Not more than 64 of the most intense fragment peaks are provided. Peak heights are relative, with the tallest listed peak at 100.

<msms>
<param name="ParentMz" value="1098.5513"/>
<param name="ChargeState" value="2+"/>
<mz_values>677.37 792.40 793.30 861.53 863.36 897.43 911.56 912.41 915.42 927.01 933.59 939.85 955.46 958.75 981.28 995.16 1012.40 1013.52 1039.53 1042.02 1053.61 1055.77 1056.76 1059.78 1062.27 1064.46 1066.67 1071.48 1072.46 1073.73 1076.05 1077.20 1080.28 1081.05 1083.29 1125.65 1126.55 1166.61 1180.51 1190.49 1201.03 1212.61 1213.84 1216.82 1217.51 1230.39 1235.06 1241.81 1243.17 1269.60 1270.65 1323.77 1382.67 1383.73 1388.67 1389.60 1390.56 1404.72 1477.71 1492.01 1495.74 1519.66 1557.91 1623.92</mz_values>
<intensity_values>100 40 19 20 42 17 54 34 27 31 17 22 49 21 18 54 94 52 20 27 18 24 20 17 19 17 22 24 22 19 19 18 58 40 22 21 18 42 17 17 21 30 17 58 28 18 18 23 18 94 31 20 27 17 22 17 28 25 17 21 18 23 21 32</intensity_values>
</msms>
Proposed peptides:
1. VSESAVQLLGSLGYDPNYGAR: confident
Mods: none
Formula: C96H150N26O33
Mass error: +1.0 ppm
Backbone bonds with an ion: 10 of 20
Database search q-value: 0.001
From protein: Clp R domain-containing protein (KP509_07G005700, A0A8T2UE36)
Precursor neutral mass: 2195.088 Da
Labelled peaks: 677.37 [y6], 792.40 [y7], 793.30 [y7 M+1], 955.46 [y8], 1012.40 [y9], 1013.52 [y9 M+1], 1053.61 [b11-H2O], 1071.48 [b11], 1125.65 [y10], 1126.55 [y10 M+1], 1212.61 [y11], 1241.81 [b13], 1269.60 [y12], 1270.65 [y12 M+1], 1382.67 [y13], 1383.73 [y13 M+1], 1404.72 [b14], 1495.74 [y14], 1519.66 [b15], 1623.92 [y15]

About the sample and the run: Material from Ceratopteris richardii was analysed. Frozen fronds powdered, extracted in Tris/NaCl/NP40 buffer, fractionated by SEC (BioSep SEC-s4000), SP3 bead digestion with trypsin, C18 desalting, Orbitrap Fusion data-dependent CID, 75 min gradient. The sample: run type: fraction series; material: frond extract; extract: native extract, size exclusion chromatography. The digestion used trypsin. The instrument in this experiment was Orbitrap Fusion. Expect fragment mass errors of up to 0.5 m/z.